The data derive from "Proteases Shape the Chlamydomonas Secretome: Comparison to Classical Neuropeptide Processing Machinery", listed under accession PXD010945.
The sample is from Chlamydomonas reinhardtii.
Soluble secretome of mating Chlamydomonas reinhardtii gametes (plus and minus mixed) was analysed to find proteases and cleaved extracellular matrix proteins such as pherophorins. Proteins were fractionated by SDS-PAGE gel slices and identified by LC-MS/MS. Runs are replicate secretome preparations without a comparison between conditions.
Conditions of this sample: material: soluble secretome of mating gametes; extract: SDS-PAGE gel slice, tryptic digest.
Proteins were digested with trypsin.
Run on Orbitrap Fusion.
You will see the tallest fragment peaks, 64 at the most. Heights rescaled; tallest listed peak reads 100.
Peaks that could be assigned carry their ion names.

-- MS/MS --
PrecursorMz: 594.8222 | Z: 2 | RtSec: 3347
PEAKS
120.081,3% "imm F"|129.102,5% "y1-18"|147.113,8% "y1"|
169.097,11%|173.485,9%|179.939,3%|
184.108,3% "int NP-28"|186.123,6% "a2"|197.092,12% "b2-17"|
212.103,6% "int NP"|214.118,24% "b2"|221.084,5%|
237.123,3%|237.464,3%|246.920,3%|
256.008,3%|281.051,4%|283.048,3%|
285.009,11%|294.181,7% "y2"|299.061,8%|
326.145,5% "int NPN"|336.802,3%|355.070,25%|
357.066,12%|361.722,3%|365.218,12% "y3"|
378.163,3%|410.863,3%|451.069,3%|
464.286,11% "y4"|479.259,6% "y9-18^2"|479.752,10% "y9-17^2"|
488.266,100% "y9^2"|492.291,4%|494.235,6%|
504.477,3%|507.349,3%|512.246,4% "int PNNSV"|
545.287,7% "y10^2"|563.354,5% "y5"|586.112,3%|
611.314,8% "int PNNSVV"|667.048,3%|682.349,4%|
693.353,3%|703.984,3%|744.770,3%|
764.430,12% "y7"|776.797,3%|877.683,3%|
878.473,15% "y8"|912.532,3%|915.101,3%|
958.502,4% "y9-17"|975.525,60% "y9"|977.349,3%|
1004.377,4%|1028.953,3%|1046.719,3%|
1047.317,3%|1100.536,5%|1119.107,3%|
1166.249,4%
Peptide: VNPNNSVVAFK
ID confidence: 98%
Modifications: none | Elemental formula: C53H85N15O16 | Calculated mass: 1187.6299 Da | Bonds covered: 9 of 10 | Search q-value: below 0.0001 | Species: Chlamydomonas reinhardtii | Order not fixed by the main ion series: N5-S6